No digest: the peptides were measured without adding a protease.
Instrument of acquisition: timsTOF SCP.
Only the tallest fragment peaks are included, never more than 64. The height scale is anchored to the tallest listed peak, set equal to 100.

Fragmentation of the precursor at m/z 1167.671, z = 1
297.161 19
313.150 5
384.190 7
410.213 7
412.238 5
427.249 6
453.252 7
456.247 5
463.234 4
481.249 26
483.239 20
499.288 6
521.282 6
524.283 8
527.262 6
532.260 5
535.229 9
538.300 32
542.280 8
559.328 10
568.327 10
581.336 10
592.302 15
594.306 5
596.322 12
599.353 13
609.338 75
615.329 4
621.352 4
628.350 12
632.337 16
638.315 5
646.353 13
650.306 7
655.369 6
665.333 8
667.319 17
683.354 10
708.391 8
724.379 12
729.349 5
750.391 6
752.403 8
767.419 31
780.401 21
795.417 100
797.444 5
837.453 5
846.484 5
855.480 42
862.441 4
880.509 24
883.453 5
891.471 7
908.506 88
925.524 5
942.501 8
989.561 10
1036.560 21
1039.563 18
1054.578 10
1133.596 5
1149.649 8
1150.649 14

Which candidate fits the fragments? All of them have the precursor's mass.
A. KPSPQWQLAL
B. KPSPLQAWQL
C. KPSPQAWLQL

Option: C; peptide: KPSPQAWLQL. A count of matched b and y ions gives 6 for A, 5 for B and 9 for C.

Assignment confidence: 0.99
Explained peaks:
297.161 → internal PQA
313.150 → internal SPQ
384.190 → internal SPQA
481.249 → internal PSPQA
483.239 → internal PQAW
538.300 → b5
559.328 → y4
581.336 → a6
596.322 → internal PQAWL
609.338 → b6
667.319 → internal PSPQAW
724.379 → internal PQAWLQ
767.419 → a7
795.417 → b7
855.480 → y7
880.509 → a8
891.471 → b8-NH3
908.506 → b8
942.501 → y8
1036.560 → b9
1039.563 → y9
1149.649 → prec-H2O